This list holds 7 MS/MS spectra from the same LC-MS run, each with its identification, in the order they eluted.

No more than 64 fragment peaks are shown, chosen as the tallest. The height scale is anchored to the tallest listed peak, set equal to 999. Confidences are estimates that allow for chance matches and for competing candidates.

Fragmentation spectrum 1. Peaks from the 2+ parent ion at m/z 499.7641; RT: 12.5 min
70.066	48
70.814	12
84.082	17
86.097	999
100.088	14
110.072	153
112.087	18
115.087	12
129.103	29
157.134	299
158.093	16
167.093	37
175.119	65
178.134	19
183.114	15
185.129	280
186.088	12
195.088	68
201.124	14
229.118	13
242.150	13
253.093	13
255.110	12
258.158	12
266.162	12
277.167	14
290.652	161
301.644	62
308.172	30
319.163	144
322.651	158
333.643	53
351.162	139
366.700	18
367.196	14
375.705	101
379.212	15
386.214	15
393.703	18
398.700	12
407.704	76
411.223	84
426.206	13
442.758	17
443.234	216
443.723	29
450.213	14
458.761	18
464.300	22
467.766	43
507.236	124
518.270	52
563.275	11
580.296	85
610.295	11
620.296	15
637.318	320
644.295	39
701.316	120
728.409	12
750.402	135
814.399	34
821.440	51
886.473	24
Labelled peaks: 175.119 [y_1], 450.213 [y_3], 507.236 [y_4], 644.295 [y_5], 322.651 [y_5(2+)], 701.316 [y_6], 351.162 [y_6(2+)], 814.399 [y_7], 407.704 [y_7(2+)], 185.129 [b_2], 158.093 [y_1-17], 258.158 [y_2-64], 386.214 [y_3-64], 443.234 [y_4-64], 580.296 [y_5-64], 290.652 [y_5-64(2+)], 637.318 [y_6-64], 319.163 [y_6-64(2+)], 750.402 [y_7-64], 375.705 [y_7-64(2+)], 821.440 [y_8-64], 157.134 [a_2], 467.766 [prec-64(2+)], 167.093 [int GH-28], 186.088 [int GQ], 195.088 [int GH], 242.150 [int AIG], 308.172 [int IGH], 379.212 [int AIGH], 86.097 [L/I immonium], 110.072 [H immonium], 112.087 [R-17 immonium]
Candidates, best first:
  IAIGHGQM[Oxidation]R [near certain]
Matched intensity: 85% | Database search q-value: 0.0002 | Neutral mass: 997.514 Da

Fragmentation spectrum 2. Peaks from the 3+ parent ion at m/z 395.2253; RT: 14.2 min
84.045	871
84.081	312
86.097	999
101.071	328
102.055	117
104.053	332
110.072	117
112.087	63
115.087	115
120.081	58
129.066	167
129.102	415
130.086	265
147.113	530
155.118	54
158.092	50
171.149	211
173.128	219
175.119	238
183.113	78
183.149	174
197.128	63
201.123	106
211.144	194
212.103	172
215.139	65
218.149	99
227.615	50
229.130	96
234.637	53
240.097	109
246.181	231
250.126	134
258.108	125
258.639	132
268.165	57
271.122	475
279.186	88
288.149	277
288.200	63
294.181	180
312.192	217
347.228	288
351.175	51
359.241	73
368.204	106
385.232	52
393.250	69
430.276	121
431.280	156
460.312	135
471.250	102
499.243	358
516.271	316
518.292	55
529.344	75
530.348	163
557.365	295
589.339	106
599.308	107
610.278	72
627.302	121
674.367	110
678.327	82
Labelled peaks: 147.113 [y_1], 246.181 [y_2], 347.228 [y_3], 460.312 [y_4], 557.365 [y_5], 279.186 [y_5(2+)], 288.149 [b_2], 499.243 [b_4], 250.126 [b_4(2+)], 627.302 [b_5], 129.102 [y_1-18], 130.086 [y_1-17], 271.122 [b_2-17], 610.278 [b_5-17], 471.250 [a_4], 599.308 [a_5], 294.181 [int PLT-18], 312.192 [int PLT], 368.204 [int RPN], 84.045 [Q-17 immonium], 84.081 [K-17 immonium], 86.097 [L/I immonium], 101.071 [Q immonium], 104.053 [M immonium], 112.087 [R-17 immonium]
Candidates, best first:
  MRPNQPLTVK [near certain]
Matched intensity: 62% | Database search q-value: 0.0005 | Neutral mass: 1182.654 Da

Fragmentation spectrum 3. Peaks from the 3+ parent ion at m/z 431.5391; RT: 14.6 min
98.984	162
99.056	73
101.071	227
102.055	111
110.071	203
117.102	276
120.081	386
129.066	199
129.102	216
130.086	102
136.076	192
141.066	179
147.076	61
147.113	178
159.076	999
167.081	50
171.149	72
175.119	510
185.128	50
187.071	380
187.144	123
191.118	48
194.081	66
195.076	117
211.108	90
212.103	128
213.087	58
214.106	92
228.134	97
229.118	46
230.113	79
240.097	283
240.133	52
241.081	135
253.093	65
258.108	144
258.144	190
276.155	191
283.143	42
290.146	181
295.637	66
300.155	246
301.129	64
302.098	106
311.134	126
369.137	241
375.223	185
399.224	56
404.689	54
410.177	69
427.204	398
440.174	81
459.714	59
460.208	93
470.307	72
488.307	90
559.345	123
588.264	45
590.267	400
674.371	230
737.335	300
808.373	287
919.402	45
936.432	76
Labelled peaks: 175.119 [y_1], 290.146 [y_2], 427.204 [y_3], 214.106 [y_3(2+)], 590.267 [y_4], 295.637 [y_4(2+)], 737.335 [y_5], 808.373 [y_6], 404.689 [y_6(2+)], 936.432 [y_7], 228.134 [b_2], 410.177 [y_3-17], 919.402 [y_7-17], 459.714 [y_7-18(2+)], 460.208 [y_7-17(2+)], 588.264 [y_9-18(2+)], 211.108 [b_2-17], 101.071 [Q immonium], 102.055 [E immonium], 110.071 [H immonium], 120.081 [F immonium], 136.076 [Y immonium]
Candidates, best first:
  VQEQAFYHDR [near certain]
Matched intensity: 38% | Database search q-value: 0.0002 | Neutral mass: 1291.595 Da

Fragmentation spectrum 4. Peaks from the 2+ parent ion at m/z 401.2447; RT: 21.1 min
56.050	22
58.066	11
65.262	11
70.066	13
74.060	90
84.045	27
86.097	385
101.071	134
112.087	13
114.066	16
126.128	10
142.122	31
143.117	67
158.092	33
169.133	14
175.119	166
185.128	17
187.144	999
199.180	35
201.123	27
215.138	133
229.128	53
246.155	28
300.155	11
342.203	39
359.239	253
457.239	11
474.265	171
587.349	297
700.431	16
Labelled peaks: 175.119 [y_1], 246.155 [y_2], 359.239 [y_3], 474.265 [y_4], 587.349 [y_5], 700.431 [y_6], 215.138 [b_2], 158.092 [y_1-17], 229.128 [y_2-17], 457.239 [y_4-17], 342.203 [y_6-17(2+)], 74.060 [a_1], 187.144 [a_2], 185.128 [int IA], 300.155 [int DIA], 86.097 [L/I immonium], 112.087 [R-17 immonium]
Candidates, best first:
  TLLDIAR [near certain]
Matched intensity: 87% | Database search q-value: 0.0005 | Neutral mass: 800.475 Da

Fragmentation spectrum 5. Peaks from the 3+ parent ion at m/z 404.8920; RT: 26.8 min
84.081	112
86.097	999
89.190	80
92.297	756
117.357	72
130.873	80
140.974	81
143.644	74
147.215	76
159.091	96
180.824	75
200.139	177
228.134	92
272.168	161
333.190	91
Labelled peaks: 333.190 [y_2], 272.168 [y_4(2+)], 228.134 [b_2], 200.139 [a_2], 84.081 [K-17 immonium], 86.097 [L/I immonium], 159.091 [W immonium]
Candidates, best first:
  NIAEEIPIWK [very likely]
Matched intensity: 57% | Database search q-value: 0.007 | Neutral mass: 1211.654 Da

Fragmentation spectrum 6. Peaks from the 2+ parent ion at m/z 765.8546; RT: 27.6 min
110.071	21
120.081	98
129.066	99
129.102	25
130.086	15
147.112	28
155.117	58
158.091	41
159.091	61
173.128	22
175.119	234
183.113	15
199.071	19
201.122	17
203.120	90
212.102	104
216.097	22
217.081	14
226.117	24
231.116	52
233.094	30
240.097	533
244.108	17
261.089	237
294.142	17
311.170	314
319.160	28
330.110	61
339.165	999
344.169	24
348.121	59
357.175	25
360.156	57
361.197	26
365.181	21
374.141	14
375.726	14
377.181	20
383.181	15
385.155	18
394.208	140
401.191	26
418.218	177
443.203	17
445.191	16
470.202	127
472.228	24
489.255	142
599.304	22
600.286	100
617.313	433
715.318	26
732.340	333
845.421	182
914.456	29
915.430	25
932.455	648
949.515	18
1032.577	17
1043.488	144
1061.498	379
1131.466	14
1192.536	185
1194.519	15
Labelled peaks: 175.119 [y_1], 361.197 [y_2], 418.218 [y_3], 489.255 [y_4], 617.313 [y_5], 732.340 [y_6], 845.421 [y_7], 932.455 [y_8], 1061.498 [y_9], 1192.536 [y_10], 240.097 [b_2], 339.165 [b_3], 470.202 [b_4], 158.091 [y_1-17], 344.169 [y_2-17], 401.191 [y_3-17], 472.228 [y_4-17], 600.286 [y_5-17], 715.318 [y_6-17], 915.430 [y_8-17], 1043.488 [y_9-18], 212.102 [a_2], 311.170 [a_3], 129.066 [int AG], 173.128 [int SL-28], 183.113 [int SL-18], 199.071 [int ES-18], 201.122 [int SL], 203.120 [int VM-28], 217.081 [int ES], 231.116 [int VM], 233.094 [int ME-28], 244.108 [int GW], 261.089 [int ME], 330.110 [int MES-18], 348.121 [int MES], 357.175 [int LDQ], 360.156 [int VME], 443.203 [int QAGW], 445.191 [int ESLD], 159.091 [W immonium]
Candidates, best first:
  [Gln->pyro-Glu]-QQVMESLDQAGWR [near certain]
Matched intensity: 90% | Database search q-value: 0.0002 | Neutral mass: 1529.695 Da

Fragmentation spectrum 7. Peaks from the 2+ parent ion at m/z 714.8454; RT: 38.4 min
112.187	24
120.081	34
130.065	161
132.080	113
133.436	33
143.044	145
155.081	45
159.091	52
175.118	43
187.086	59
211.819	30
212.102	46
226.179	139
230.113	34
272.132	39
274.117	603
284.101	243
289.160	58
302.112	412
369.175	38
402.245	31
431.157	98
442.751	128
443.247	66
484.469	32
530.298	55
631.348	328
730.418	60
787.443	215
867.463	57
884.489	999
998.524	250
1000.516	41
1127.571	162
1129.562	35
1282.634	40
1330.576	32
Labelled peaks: 175.118 [y_1], 289.160 [y_2], 402.245 [y_3], 530.298 [y_4], 631.348 [y_5], 730.418 [y_6], 787.443 [y_7], 884.489 [y_8], 442.751 [y_8(2+)], 998.524 [y_9], 1127.571 [y_10], 302.112 [b_2], 431.157 [b_3], 272.132 [y_2-17], 867.463 [y_8-17], 284.101 [b_2-18], 274.117 [a_2], 155.081 [int PG], 212.102 [int NP], 230.113 [int TQ], 159.091 [W immonium]
Candidates, best first:
  DWENPGVTQLNR [near certain]
Matched intensity: 79% | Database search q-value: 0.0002 | Neutral mass: 1427.676 Da

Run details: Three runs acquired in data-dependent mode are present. Proteolytic enzyme: trypsin. The peptide ions were fragmented by HCD.